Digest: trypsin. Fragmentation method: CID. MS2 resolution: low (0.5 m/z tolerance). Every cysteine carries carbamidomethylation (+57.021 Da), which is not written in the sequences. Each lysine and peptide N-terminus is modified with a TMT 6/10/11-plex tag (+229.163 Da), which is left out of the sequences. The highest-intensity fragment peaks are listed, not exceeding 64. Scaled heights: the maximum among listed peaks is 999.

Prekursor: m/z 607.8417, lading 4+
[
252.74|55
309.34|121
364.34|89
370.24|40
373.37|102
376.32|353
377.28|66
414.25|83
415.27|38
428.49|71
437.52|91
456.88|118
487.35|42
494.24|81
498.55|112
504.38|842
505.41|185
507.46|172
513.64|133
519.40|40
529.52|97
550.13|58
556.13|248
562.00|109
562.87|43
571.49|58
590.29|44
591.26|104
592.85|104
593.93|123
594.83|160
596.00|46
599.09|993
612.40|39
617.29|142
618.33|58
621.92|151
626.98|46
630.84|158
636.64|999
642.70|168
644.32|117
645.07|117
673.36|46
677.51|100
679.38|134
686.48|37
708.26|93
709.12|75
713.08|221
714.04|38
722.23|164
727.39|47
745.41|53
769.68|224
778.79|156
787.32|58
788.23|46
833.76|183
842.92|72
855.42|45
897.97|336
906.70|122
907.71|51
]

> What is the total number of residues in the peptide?
Length: 18 residues.

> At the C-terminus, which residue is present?
Lysine, i.e. K.

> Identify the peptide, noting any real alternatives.
* IAPTDQGTQTEALQQLQK 99%

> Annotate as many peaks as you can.
y2^2 = 252.74 | y3^2 = 309.34 | y4^2 = 373.37 | y1 = 376.32 | y1 iso1 = 377.28 | b2 = 414.25 | y5^2 = 437.52 | y2-NH3 = 487.35 | y2 = 504.38 | y2 iso1 = 505.41 | y7^2 = 529.52 | b9^2 = 571.49 | y8^2 = 593.93 | b4 = 612.40 | y3 = 617.29 | y3 iso1 = 618.33 | b10^2 = 621.92 | y9^2 = 644.32 | b11-H2O^2 = 677.51 | b11^2 = 686.48 | b12-H2O^2 = 713.08 | b12^2 = 722.23 | b5 = 727.39 | y4 = 745.41 | b13-H2O^2 = 769.68 | b6 = 855.42 | b15^2 = 906.70

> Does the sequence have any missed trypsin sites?
No missed cleavages.

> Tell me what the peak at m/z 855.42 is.
The identity of the m/z 855.42 peak is b6: the first 6 residues (IAPTDQ), charge 1+.